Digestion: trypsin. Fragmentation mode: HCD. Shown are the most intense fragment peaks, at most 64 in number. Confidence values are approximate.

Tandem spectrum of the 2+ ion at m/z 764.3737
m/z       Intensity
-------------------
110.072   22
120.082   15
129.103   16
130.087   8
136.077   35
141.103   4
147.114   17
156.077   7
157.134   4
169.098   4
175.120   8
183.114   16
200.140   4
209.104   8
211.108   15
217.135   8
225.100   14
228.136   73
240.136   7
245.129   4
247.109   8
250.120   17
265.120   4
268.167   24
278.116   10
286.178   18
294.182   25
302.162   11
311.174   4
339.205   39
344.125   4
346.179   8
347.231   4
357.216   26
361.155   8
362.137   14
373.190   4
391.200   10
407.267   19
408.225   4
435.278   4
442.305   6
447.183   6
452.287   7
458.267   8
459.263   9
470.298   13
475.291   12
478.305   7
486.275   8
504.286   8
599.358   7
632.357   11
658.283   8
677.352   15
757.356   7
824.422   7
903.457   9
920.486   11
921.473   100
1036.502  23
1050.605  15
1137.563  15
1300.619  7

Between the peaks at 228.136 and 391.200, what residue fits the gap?
The interval measures 163.064 and matches tyrosine (Y), residue mass 163.063.

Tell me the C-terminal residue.
It is lysine (K).

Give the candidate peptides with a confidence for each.
INYTDPFSN[Deamidated]QTVK (0.95)

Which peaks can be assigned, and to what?
immonium F 120.082; y1-H2O 129.103; y1-NH3 130.087; immonium Y 136.077; y1 147.114; a2 200.140; b2-NH3 211.108; internal PF-CO 217.135; b2 228.136; internal PF 245.129; internal YT-H2O 247.109; internal NY-CO 250.120; internal YT 265.120; internal NY 278.116; y3 347.231; b3-H2O 373.190; b3 391.200; y4-NH3 458.267; y4 475.291; y6 677.352; y7 824.422; y8-H2O 903.457; y8 921.473; y9 1036.502; y11 1300.619

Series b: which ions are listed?
b2 and b3.

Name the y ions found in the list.
y1, y3, y4, y6, y7, y8, y9 and y11.